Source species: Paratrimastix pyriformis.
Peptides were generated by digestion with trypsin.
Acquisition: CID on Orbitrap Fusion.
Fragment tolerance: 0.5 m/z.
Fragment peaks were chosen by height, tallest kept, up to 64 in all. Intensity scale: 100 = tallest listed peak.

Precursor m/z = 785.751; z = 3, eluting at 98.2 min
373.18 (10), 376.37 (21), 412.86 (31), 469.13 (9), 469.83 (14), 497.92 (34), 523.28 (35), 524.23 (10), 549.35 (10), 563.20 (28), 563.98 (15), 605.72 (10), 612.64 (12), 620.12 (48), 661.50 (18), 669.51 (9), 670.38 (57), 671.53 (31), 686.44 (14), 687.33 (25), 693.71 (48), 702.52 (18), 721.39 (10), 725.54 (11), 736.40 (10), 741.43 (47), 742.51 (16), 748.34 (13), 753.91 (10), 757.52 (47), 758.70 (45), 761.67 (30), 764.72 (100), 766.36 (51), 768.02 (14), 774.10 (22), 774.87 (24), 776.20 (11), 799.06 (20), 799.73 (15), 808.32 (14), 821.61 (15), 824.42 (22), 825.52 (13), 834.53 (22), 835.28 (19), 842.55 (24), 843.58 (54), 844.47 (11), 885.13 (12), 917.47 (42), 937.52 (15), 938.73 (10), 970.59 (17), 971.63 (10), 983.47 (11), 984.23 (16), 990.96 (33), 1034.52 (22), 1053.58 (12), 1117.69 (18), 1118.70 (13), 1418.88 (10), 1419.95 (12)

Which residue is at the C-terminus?
Lysine, i.e. K.

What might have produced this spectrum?
* (tmt)-TGNGQHIGMIM(ox)QTAFFK(tmt)	secure, 99%

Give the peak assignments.
y1: 376.37
b6^2: 412.86
b8^2: 497.92
y2: 523.28
y2 13C: 524.23
b9^2: 563.20
b10^2: 620.12
y3: 670.38
y3 13C: 671.53
b5: 687.33
b11^2: 693.71
y4: 741.43
y4 13C: 742.51
b12-18^2: 748.34
b12^2: 757.52
y11^2: 766.36
b13-18^2: 799.06
b6: 824.42
b6 13C: 825.52
b14-18^2: 834.53
y5: 842.55
b14^2: 843.58
b7: 937.52
y6: 970.59
y6 13C: 971.63
b16^2: 990.96
y7: 1117.69
y7 13C: 1118.70

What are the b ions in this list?
b5, b6, b7, b8, b9, b10, b11, b12, b14 and b16.

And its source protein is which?
pyruvate dehydrogenase (NADP(+)) (B0F472), residues 551 to 567 (not unique: other genes encoding it, 1).